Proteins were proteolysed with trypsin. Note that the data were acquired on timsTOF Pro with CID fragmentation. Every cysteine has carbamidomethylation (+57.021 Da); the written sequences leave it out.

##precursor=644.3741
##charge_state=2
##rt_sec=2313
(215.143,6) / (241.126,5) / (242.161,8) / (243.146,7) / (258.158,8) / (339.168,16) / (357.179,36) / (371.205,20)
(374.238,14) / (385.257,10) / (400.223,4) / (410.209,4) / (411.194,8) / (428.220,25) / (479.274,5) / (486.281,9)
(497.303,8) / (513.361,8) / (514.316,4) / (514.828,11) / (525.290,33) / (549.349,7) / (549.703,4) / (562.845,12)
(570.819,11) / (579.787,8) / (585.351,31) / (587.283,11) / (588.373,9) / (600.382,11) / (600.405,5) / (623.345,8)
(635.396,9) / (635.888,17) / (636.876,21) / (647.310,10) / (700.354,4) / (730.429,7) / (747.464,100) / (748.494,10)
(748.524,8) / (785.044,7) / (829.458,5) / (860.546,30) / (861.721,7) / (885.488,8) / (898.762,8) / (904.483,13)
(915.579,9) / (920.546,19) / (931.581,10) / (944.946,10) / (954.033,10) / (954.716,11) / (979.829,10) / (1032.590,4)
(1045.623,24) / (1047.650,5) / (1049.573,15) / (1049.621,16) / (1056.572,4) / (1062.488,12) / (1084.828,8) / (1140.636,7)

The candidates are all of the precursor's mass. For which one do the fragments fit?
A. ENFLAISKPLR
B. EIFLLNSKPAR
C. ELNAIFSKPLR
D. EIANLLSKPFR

Which one? C, ELNAIFSKPLR.

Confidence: 99%
Fragment assignments: 215.143 -> a2+, 339.168 -> b3-H2O+, 357.179 -> b3+, 374.238 -> y6++, 385.257 -> y3+, 400.223 -> a4+, 410.209 -> b4-H2O+, 411.194 -> b4-NH3+, 428.220 -> b4+, 513.361 -> y4+, 514.316 -> y9-H2O++, 600.382 -> y5+, 730.429 -> y6-NH3+, 747.464 -> y6+, 860.546 -> y7+, 885.488 -> b8-H2O+, 931.581 -> y8+, 1045.623 -> y9+